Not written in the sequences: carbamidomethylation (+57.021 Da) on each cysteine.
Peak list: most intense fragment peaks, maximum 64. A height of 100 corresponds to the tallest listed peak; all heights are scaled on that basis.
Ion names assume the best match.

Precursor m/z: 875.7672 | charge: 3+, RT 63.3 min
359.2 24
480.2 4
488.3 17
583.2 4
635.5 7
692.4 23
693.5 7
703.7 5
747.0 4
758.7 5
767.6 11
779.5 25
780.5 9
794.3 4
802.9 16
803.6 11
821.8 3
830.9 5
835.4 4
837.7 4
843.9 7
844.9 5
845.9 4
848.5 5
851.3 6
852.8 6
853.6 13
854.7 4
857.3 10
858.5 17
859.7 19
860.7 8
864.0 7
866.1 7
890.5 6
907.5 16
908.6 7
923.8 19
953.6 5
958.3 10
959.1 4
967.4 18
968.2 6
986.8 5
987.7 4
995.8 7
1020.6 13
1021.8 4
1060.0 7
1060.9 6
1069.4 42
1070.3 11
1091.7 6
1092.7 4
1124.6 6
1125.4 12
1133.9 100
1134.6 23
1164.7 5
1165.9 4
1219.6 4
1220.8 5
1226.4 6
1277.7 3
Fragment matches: 1133.9 = b21^2+, 1069.4 = b20^2+, 779.5 = y7, 359.2 = y3, 692.4 = y6, 859.7 = b16^2+, 923.8 = b17^2+, 967.4 = b18^2+, 488.3 = y4, 907.5 = y8, 802.9 = b15^2+, 1020.6 = y9, 767.6 = b14^2+, 780.5 = y7 13C, 635.5 = y5, 908.6 = y8 13C, 995.8 = b19^2+, 1091.7 = y10, 1164.7 = b11, 1021.8 = y9 13C, 1165.9 = b11 13C, 1219.6 = y11, 1092.7 = y10 13C, 1277.7 = b12
Potential peptides:
1) AAGHGLWNDLELQQALQSGFEPSR isolated at M+1 - 75%
Measured neutral mass: 2624.280 Da (M+1 peak)

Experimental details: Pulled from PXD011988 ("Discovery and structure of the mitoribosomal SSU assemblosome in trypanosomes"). The biological material was derived from Trypanosoma brucei brucei TREU927. Experimental condition: strain: TREU927; material: affinity-purified mitoribosomal small subunit assembly intermediate. Protease: trypsin. Instrument: LTQ Orbitrap Elite. Low-resolution MS/MS; allow 0.5 m/z on fragment masses.